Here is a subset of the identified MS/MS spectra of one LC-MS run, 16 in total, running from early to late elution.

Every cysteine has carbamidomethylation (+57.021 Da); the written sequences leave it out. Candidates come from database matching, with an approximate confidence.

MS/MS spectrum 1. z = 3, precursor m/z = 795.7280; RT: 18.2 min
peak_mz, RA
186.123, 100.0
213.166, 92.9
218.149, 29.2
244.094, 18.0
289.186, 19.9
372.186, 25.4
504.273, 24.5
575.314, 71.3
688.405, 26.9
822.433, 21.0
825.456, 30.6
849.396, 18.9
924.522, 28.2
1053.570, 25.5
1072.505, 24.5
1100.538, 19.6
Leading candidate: GKADENETQSSGKEVHIATNAAK
Probability: 0.90
Next best: -
Mods: none
Protein match: 5'-AMP-activated protein kinase subunit beta-1 (DPMN_093875, A0A9D4L4X5)
Order not shown by the fragments: G1-K2, A3-D4, E5-K13, T19-N20, A22-K23
Ions assigned:
- 186.12: b2
- 218.15: y2
- 244.09: int. EN
- 289.19: y3
- 372.19: b4
- 504.27: y5
- 575.31: y6
- 688.41: y7
- 825.46: y8
- 849.40: b16^2
- 924.52: y9
- 1053.57: y10
- 1100.54: y21^2

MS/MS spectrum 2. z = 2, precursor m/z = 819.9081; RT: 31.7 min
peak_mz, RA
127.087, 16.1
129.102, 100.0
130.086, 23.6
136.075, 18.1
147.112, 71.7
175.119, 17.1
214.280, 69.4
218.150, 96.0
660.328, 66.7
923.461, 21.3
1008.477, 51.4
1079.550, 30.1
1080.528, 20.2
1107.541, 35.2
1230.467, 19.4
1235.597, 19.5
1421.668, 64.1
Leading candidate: SRSTLDQYGVQADAK
Probability: 0.90
Next best: -
Mods: none
Protein match: Kindlin-2 N-terminal domain-containing protein (DPMN_096116, A0A9D4LAJ9)
Order not shown by the fragments: S1-D6, Q7-G9, A12-D13
Ions assigned:
- 129.10: y1-H2O
- 130.09: y1-NH3
- 136.08: Imm-Y
- 147.11: y1
- 218.15: y2
- 660.33: b6
- 1008.48: b9
- 1079.55: a10
- 1107.54: b10
- 1235.60: b11
- 1421.67: b13

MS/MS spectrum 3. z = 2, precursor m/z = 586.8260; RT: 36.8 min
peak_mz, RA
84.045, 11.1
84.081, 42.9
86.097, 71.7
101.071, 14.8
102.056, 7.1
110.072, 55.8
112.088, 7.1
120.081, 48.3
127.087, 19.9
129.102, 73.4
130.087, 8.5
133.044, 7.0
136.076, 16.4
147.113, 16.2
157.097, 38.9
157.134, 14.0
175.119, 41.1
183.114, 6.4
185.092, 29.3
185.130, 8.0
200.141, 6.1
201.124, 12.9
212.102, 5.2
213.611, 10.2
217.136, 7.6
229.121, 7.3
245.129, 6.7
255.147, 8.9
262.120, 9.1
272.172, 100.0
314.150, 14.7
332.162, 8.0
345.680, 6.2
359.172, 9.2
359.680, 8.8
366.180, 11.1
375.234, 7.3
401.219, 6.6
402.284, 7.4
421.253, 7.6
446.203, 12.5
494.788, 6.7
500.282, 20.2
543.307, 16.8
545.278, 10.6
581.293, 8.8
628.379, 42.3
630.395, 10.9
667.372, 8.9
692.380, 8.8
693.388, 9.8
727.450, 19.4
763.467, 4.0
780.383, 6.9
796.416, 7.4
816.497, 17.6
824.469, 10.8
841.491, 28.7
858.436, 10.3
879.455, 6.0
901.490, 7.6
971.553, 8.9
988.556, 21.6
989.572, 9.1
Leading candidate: SPFNVKVEPR
Probability: 0.99
Next best: -
Mods: none
Protein match: Uncharacterized protein (DPMN_118122, A0A9D4JN80)
Order not shown by the fragments: none
Ions assigned:
- 84.05: Imm-E-H2O
- 84.08: Imm-K-NH3
- 102.06: Imm-E
- 112.09: Imm-R-NH3
- 120.08: Imm-F
- 157.10: a2
- 175.12: y1
- 185.09: b2
- 217.14: int. PF-CO
- 245.13: int. PF
- 255.15: y2-NH3
- 262.12: int. FN
- 272.17: y2
- 314.15: b3-H2O
- 332.16: b3
- 359.17: int. PFN
- 401.22: y3
- 421.25: y7^2
- 446.20: b4
- 494.79: y8^2
- 500.28: y4
- 543.31: y9^2
- 545.28: b5
- 628.38: y5
- 727.45: y6
- 824.47: y7-NH3
- 841.49: y7
- 901.49: b8
- 988.56: y8

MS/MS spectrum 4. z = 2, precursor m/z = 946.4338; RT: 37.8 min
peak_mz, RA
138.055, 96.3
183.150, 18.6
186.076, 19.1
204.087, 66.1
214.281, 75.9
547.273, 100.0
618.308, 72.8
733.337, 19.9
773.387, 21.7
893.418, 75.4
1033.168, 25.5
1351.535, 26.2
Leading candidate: KVEAIDDDCLDAPSESK
Probability: 0.90
Next best: -
Mods: only the fixed ones
Protein match: Endonuclease/exonuclease/phosphatase domain-containing protein (DPMN_046475, A0A9D4D6V4)
Order not shown by the fragments: K1-I5, D6-L10, P13-K17
Ions assigned:
- 547.27: y5
- 618.31: y6
- 733.34: y7
- 1351.54: y12

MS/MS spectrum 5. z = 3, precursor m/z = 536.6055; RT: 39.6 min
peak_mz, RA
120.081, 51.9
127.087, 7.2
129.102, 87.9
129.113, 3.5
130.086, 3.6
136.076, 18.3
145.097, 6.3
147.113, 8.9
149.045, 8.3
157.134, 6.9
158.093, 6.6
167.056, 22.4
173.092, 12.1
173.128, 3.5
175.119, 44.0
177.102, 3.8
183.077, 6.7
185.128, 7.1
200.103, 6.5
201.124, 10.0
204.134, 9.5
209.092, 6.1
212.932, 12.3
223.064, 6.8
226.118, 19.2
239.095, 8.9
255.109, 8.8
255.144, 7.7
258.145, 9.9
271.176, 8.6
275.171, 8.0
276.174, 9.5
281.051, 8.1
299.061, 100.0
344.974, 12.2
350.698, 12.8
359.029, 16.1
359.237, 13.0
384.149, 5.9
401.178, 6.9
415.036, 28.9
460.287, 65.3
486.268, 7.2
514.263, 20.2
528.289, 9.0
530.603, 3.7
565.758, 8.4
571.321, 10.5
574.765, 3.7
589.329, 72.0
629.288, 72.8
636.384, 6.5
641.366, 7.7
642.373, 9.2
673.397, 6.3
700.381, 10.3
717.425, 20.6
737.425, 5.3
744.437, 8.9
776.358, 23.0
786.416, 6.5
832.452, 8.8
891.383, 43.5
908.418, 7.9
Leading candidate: DREIDFDKETAIR
Probability: 0.99
Next best: -
Mods: none
Protein match: Vacuolar protein sorting-associated protein 11 homolog (DPMN_115148, A0A9D4KLC5)
Order not shown by the fragments: D1-E3, A11-I12
Ions assigned:
- 120.08: Imm-F
- 129.11: Imm-R
- 145.10: int. TA-CO
- 157.13: int. AI-CO
- 158.09: y1-NH3
- 173.09: int. TA
- 175.12: y1
- 185.13: int. AI
- 255.11: b2-NH3
- 258.15: int. KE
- 271.18: y2-NH3
- 359.24: y3
- 384.15: b3-NH3
- 401.18: b3
- 460.29: y4
- 486.27: a4
- 514.26: b4
- 530.60: precursor-H2O^3
- 565.76: b9-H2O^2
- 571.32: y5-H2O
- 574.77: b9^2
- 589.33: y5
- 629.29: b5
- 717.43: y6
- 776.36: b6
- 832.45: y7
- 891.38: b7

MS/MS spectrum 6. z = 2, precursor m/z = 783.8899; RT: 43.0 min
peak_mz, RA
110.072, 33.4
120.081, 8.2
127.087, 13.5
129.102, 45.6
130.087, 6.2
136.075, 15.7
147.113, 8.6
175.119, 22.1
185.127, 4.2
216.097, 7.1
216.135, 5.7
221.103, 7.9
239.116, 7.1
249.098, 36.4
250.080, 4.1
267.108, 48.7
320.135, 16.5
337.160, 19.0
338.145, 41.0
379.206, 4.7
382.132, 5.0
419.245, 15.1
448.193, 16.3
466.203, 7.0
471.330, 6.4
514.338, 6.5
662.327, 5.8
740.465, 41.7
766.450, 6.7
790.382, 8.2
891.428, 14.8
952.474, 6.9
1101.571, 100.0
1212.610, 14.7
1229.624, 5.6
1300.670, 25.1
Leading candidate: EHAQPITGAAGDMLR
Probability: 0.99
Next best: -
Mods: none
Protein match: PDZ domain-containing protein (DPMN_000732, A0A9D4MK47)
Order not shown by the fragments: E1-H2, P5-I6, G8-A9, A10-D12, M13-L14
Ions assigned:
- 110.07: Imm-H
- 175.12: y1
- 239.12: a2
- 249.10: b2-H2O
- 267.11: b2
- 320.14: b3-H2O
- 337.16: int. HAQ
- 338.15: b3
- 419.25: y3
- 448.19: b4-H2O
- 466.20: b4
- 662.33: y6
- 790.38: y8
- 891.43: y9
- 1101.57: y11
- 1212.61: y12-NH3
- 1229.62: y12
- 1300.67: y13

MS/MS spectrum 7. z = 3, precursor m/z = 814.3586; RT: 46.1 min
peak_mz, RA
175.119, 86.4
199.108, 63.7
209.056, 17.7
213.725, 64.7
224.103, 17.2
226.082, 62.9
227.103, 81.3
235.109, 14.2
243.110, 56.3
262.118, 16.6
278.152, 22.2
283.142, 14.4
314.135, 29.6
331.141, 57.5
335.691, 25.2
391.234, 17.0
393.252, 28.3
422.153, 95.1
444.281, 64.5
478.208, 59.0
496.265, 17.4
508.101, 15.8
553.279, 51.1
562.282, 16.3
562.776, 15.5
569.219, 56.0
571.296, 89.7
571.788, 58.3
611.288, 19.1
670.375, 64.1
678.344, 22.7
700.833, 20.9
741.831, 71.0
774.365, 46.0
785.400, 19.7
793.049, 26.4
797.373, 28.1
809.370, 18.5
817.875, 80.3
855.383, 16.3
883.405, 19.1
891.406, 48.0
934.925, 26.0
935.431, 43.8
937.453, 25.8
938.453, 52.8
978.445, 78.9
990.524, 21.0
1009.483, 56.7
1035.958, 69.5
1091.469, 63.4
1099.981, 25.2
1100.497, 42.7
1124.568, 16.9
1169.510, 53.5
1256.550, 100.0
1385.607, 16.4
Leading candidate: NQQDSSFSFSGDQIDDNQPRR
Probability: 0.99
Next best: -
Mods: none
Protein match: dihydropyrimidinase (DPMN_006551, A0A9D4MVN4)
Order not shown by the fragments: N1-Q2, S10-D12, Q13-D15, N17-R20
Ions assigned:
- 175.12: y1
- 226.08: b2-NH3
- 243.11: b2
- 335.69: y5^2
- 496.27: int. NQPR
- 562.28: y9-H2O^2
- 562.78: y9-NH3^2
- 571.30: y9^2
- 670.38: y5
- 700.83: y12^2
- 774.37: y13^2
- 785.40: y6
- 809.37: y14-NH3^2
- 817.88: y14^2
- 883.41: y7-NH3
- 891.41: y15^2
- 934.93: y16^2
- 935.43: y16^2+i
- 978.45: y17^2
- 1035.96: y18^2
- 1091.47: y19-NH3^2
- 1099.98: y19^2

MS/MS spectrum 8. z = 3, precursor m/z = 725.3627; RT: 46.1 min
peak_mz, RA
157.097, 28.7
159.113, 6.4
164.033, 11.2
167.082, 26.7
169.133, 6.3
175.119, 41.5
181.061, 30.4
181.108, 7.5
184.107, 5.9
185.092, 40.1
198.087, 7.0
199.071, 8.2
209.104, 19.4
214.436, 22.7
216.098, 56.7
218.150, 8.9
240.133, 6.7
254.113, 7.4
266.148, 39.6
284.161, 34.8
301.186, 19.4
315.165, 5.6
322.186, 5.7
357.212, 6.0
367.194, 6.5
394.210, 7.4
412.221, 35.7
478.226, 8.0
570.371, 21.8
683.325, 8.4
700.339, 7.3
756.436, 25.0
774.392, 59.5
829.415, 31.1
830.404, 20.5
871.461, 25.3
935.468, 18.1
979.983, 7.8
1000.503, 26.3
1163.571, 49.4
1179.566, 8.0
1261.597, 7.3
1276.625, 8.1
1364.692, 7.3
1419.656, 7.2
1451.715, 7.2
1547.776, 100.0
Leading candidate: SQPSVQPSSLYEDADRPVAK
Probability: 0.90
Next best: -
Mods: none
Protein match: Uncharacterized protein (DPMN_164669, A0A9D4IVU8)
Order not shown by the fragments: S1-Q2, P3-Q6, P7-L10, A14-D15, R16-P17, A19-K20
Ions assigned:
- 157.10: int. PS-CO
- 159.11: y3^2
- 167.08: int. PS-H2O
- 185.09: int. PS
- 198.09: b2-H2O
- 199.07: b2-NH3
- 216.10: b2
- 218.15: y2
- 266.15: int. PSV-H2O
- 284.16: int. PSV
- 315.17: int. SVQ
- 412.22: int. QPSV
- 570.37: y5
- 756.44: y7
- 774.39: y14^2
- 829.42: y15-H2O^2
- 871.46: y8
- 979.98: y18^2
- 1000.50: y9
- 1163.57: y10
- 1547.78: y14

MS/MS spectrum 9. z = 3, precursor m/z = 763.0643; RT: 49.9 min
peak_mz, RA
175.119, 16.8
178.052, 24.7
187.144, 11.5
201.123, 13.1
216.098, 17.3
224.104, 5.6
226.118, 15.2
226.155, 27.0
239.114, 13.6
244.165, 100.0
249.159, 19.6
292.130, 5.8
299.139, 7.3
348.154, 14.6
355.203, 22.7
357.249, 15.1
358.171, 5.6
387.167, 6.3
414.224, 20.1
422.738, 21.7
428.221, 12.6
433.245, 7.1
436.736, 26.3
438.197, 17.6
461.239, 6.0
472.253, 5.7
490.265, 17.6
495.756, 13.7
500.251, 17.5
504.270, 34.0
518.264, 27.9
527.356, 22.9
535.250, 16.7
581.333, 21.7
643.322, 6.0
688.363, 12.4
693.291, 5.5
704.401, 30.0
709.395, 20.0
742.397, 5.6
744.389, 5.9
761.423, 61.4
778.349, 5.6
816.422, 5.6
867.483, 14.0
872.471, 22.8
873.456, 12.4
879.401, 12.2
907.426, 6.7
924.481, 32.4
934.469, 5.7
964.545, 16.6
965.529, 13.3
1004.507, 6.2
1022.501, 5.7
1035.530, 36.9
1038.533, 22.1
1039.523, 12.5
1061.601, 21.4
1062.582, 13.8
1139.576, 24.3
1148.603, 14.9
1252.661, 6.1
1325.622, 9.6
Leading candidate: KTITHQYYITNYGPSYLPK
Probability: 0.99
Next best: -
Mods: none
Protein match: Integrin alpha third immunoglobulin-like domain-containing protein (DPMN_191444, A0A9D3Y2B4)
Order not shown by the fragments: K1-H5, P14-Y16, P18-K19
Ions assigned:
- 216.10: int. TN
- 226.16: y2-H2O
- 239.11: int. TH
- 244.17: y2
- 292.13: int. QY
- 348.15: int. PSY
- 355.20: b6^2
- 357.25: y3
- 428.22: b7-NH3^2
- 436.74: b7^2
- 461.24: int. PSYL
- 518.26: b8^2
- 581.33: b5
- 704.40: y6
- 709.40: b6
- 744.39: y7-NH3
- 761.42: y7
- 872.47: b7
- 924.48: y8
- 1022.50: b17^2
- 1035.53: b8
- 1038.53: y9
- 1139.58: y10
- 1148.60: b9
- 1252.66: y11

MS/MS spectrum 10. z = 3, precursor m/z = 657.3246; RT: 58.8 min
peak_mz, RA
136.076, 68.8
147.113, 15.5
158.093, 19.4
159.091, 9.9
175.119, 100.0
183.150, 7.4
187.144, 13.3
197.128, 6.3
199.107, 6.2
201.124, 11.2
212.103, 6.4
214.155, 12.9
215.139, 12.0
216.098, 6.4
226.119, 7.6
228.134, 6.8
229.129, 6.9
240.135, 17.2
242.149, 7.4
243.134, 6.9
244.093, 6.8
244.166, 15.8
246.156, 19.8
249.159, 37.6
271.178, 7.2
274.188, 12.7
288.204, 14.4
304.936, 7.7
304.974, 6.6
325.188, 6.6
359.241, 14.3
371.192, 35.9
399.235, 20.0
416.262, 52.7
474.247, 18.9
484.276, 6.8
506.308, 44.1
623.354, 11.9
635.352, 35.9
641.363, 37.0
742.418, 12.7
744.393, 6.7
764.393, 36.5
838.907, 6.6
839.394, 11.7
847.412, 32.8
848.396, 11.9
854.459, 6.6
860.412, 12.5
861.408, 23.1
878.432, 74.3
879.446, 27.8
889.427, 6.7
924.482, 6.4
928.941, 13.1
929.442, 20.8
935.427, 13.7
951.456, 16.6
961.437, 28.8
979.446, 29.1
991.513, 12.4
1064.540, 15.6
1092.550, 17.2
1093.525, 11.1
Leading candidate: LYGDRDASTLNEEFLAR
Probability: 0.99
Next best: -
Mods: none
Protein match: N-alpha-acetyltransferase 15, NatA auxiliary subunit (DPMN_159697, A0A9D4IN35)
Order not shown by the fragments: G3-T9
Ions assigned:
- 136.08: Imm-Y
- 158.09: y1-NH3
- 175.12: y1
- 187.14: int. TL-CO
- 197.13: int. TL-H2O
- 215.14: int. TL
- 216.10: int. NE-CO
- 228.13: int. LN
- 229.13: y2-NH3
- 244.09: int. NE
- 246.16: y2
- 249.16: a2
- 359.24: y3
- 506.31: y4
- 635.35: y5
- 764.39: y6
- 847.41: y15^2
- 861.41: y7-NH3
- 878.43: y7
- 889.43: b16-H2O^2
- 928.94: y16^2
- 929.44: y16^2+i
- 951.46: a9
- 961.44: b9-H2O
- 979.45: b9
- 991.51: y8

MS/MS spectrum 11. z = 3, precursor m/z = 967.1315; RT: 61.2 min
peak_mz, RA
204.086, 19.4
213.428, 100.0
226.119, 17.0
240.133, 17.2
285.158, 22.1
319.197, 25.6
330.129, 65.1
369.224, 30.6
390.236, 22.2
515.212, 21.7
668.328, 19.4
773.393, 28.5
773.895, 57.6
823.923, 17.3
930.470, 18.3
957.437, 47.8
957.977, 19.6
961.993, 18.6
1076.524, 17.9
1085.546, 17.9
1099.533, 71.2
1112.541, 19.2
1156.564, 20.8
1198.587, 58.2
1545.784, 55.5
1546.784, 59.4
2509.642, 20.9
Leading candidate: ANVDDVTM(+15.99)DYLTPLHVAAHCGNVATAK
Probability: 0.90
Next best: -
Mods: oxidation on M8
Protein match: Ankyrin (DPMN_032706, A0A9D4RKC4)
Order not shown by the fragments: A1-V3, V6-D9, Y10-L11, P13-L14, A17-V23, T25-K27
Ions assigned:
- 285.16: b3
- 319.20: y3
- 330.13: int. VDD
- 390.24: y4
- 515.21: b5
- 668.33: y13^2
- 773.39: y15^2
- 823.92: y16^2
- 961.99: y18^2
- 1099.53: y11
- 1198.59: y12
- 1545.78: y15
- 1546.78: y15+i

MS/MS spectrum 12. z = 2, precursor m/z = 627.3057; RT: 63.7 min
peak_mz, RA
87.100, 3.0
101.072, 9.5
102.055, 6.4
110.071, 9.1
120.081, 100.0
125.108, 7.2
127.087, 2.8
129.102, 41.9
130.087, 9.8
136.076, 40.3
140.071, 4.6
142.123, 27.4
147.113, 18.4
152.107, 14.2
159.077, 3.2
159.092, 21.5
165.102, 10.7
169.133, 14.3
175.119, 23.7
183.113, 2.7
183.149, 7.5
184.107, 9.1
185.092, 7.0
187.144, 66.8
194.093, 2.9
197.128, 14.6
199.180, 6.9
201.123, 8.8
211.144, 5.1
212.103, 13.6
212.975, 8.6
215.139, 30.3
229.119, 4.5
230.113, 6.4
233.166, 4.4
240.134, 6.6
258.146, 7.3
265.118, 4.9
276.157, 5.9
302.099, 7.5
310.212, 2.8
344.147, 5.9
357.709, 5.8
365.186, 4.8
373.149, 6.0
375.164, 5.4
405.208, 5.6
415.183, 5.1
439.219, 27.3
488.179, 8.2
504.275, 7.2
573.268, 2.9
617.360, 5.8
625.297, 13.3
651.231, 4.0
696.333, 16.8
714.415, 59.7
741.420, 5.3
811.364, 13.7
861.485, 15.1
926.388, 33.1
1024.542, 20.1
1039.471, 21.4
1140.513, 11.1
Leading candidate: LTIDDAWYEK
Probability: 0.99
Next best: -
Mods: none
Protein match: Pyruvate kinase (DPMN_181123, A0A9D4I507)
Order not shown by the fragments: none
Ions assigned:
- 102.06: Imm-E
- 129.10: y1-H2O
- 130.09: y1-NH3
- 136.08: Imm-Y
- 147.11: y1
- 159.09: Imm-W
- 187.14: a2
- 197.13: b2-H2O
- 215.14: b2
- 258.15: y2-H2O
- 276.16: y2
- 302.10: int. DDA
- 310.21: b3-H2O
- 344.15: int. IDD
- 373.15: int. DAW
- 415.18: int. IDDA
- 439.22: y3
- 488.18: int. DDAW
- 625.30: y4
- 696.33: y5
- 811.36: y6
- 926.39: y7
- 1039.47: y8
- 1140.51: y9
Probable second peptide in the scan: QTYFPLVTER (2+, m/z 627.33): y1 175.12, b2 230.11, y3 405.21, y4 504.28, y5 617.36, y6 714.42, y7 861.49, y8 1024.54

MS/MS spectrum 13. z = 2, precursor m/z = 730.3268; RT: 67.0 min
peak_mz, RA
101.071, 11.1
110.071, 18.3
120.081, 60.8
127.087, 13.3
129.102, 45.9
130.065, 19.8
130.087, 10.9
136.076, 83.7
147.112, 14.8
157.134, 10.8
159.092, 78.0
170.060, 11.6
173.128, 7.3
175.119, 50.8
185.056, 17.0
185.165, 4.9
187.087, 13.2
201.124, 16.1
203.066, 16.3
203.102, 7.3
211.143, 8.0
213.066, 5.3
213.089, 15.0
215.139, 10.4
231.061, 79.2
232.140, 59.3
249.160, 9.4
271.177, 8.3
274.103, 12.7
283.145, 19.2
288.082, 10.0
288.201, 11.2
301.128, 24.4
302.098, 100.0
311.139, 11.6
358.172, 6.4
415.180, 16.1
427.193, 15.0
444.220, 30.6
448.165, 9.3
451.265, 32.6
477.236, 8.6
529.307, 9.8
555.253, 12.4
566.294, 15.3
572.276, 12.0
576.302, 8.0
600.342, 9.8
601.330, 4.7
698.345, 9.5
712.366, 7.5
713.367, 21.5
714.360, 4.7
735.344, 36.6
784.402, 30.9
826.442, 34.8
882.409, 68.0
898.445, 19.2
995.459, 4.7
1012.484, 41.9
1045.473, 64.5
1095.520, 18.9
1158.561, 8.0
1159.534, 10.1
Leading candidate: DDALYFYQPDGR
Probability: 0.99
Next best: -
Mods: none
Protein match: Vacuolar protein sorting-associated protein 11 homolog (DPMN_115148, A0A9D4KLC5)
Order not shown by the fragments: P9-D10
Ions assigned:
- 101.07: Imm-Q
- 120.08: Imm-F
- 136.08: Imm-Y
- 175.12: y1
- 203.07: a2
- 231.06: b2
- 232.14: y2
- 274.10: a3
- 283.15: int. YF-CO
- 302.10: b3
- 311.14: int. YF
- 415.18: b4
- 427.19: y4-NH3
- 444.22: y4
- 555.25: y5-NH3
- 572.28: y5
- 735.34: y6
- 882.41: y7
- 1045.47: y8
- 1158.56: y9

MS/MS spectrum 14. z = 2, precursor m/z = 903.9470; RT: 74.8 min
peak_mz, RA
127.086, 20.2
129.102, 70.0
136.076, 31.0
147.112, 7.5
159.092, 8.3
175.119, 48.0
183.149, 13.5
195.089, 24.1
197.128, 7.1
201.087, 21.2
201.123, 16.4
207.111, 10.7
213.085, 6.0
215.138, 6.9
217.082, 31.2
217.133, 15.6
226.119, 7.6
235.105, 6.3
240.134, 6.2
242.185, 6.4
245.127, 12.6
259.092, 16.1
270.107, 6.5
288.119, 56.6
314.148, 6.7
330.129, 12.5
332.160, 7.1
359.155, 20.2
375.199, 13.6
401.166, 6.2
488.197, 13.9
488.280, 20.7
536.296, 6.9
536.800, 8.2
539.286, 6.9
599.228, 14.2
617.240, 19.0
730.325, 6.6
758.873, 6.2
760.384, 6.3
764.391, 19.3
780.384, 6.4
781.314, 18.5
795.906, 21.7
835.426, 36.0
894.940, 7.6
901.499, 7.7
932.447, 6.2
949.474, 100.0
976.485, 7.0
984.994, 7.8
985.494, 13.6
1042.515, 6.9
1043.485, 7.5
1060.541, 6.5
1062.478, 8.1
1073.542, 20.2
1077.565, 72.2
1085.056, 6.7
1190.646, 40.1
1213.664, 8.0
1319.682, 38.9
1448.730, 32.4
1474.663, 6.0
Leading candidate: TDAAEELKNAFELAER
Probability: 0.99
Next best: -
Mods: none
Protein match: Programmed cell death protein 10 dimerisation domain-containing protein (DPMN_135116, A0A9D4G1A0)
Order not shown by the fragments: T1-D2, F11-E12, A14-E15
Ions assigned:
- 175.12: y1
- 201.09: int. AE
- 217.08: b2
- 242.19: int. LK
- 259.09: int. EE
- 270.11: b3-H2O
- 288.12: b3
- 330.13: int. AEE
- 359.16: b4
- 375.20: y3
- 401.17: int. AAEE
- 488.20: b5
- 488.28: y4
- 539.29: y9^2
- 599.23: b6-H2O
- 617.24: b6
- 730.33: b7
- 760.38: y13^2
- 764.39: y6
- 795.91: y14^2
- 835.43: y7
- 894.94: precursor-H2O^2
- 932.45: y8-NH3
- 949.47: y8
- 1043.49: b10
- 1060.54: y9-NH3
- 1077.57: y9
- 1190.65: y10
- 1319.68: y11
- 1448.73: y12

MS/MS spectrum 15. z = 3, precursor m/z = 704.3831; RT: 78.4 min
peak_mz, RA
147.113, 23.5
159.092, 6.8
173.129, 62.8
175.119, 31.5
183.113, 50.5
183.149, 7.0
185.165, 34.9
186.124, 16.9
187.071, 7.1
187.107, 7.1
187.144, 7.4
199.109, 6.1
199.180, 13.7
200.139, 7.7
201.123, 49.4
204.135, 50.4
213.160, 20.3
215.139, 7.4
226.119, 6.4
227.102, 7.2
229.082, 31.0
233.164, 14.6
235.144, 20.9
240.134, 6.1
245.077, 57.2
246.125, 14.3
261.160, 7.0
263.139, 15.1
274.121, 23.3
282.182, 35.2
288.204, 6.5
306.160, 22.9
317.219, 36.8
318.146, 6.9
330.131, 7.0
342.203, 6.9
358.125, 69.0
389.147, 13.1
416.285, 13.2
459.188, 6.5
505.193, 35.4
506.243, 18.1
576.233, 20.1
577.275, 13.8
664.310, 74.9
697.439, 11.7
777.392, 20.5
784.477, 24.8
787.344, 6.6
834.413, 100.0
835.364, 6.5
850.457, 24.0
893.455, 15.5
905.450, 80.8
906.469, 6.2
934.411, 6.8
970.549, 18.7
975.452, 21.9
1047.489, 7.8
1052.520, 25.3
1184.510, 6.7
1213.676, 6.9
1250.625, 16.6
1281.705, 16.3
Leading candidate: VTVIFSTIFKDDDDVVIGK
Probability: 0.90
Next best: -
Mods: none
Protein match: Arp2/3 complex 34 kDa subunit (DPMN_062582, A0A9D4C9Z3)
Order not shown by the fragments: V1-T2, I4-I8, F9-K10, D11-V15
Ions assigned:
- 147.11: y1
- 173.13: a2
- 183.11: b2-H2O
- 186.12: y2-H2O
- 187.11: y2-NH3
- 201.12: b2
- 204.14: y2
- 282.18: b3-H2O
- 317.22: y3
- 330.13: int. DDV
- 416.29: y4
- 906.47: y16^2
- 975.45: y9
- 1250.63: y11

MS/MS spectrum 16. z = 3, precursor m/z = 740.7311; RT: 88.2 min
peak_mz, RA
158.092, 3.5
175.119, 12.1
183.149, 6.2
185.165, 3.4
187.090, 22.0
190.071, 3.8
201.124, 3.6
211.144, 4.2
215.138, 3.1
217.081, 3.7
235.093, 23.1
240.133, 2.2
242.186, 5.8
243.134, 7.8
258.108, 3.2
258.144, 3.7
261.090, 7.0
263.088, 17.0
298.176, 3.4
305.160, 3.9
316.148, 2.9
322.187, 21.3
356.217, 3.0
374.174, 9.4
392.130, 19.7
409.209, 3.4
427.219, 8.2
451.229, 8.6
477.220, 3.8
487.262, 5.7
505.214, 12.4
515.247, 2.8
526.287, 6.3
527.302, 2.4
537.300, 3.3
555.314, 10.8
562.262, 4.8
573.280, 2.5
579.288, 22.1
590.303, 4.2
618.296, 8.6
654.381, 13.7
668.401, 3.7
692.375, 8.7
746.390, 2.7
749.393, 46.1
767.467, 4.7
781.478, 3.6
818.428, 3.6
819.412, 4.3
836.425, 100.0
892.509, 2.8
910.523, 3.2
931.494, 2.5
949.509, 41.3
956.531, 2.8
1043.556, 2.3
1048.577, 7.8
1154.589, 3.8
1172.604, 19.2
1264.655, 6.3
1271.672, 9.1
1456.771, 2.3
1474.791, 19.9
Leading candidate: MMELLKPLSEVISGIQEFR
Probability: 0.99
Next best: -
Mods: none
Protein match: CAP N-terminal domain-containing protein (DPMN_070863, A0A9D3Z251)
Order not shown by the fragments: P7-L8
Ions assigned:
- 158.09: y1-NH3
- 175.12: y1
- 183.15: int. PL-CO
- 201.12: int. LS
- 211.14: int. PL
- 215.14: int. EL-CO
- 217.08: int. SE
- 235.09: a2
- 240.13: int. ISG-H2O
- 242.19: int. LK
- 243.13: int. EL
- 258.11: int. QE
- 258.14: int. ISG
- 261.09: int. ME
- 263.09: b2
- 298.18: int. PLS
- 305.16: y2-NH3
- 316.15: int. SEV
- 322.19: y2
- 356.22: int. ELL
- 374.17: int. MEL
- 392.13: b3
- 427.22: int. PLSE
- 451.23: y3
- 477.22: a4
- 487.26: int. MELL
- 505.21: b4
- 526.29: int. PLSEV
- 562.26: y4-NH3
- 579.29: y4
- 590.30: a5
- 618.30: b5
- 692.38: y5
- 746.39: b6
- 749.39: y6
- 836.43: y7
- 931.49: y8-H2O
- 949.51: y8
- 956.53: b8
- 1043.56: b9
- 1048.58: y9
- 1154.59: b10-H2O
- 1172.60: b10
- 1264.66: y11
- 1271.67: b11
- 1456.77: y13-H2O
- 1474.79: y13

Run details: This sample is of Dreissena polymorpha origin. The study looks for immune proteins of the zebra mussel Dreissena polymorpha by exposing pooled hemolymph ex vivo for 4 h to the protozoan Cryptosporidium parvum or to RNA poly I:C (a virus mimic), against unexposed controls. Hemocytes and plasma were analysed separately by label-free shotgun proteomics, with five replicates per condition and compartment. Proteolysis was carried out with trypsin. The instrument was Q Exactive HF.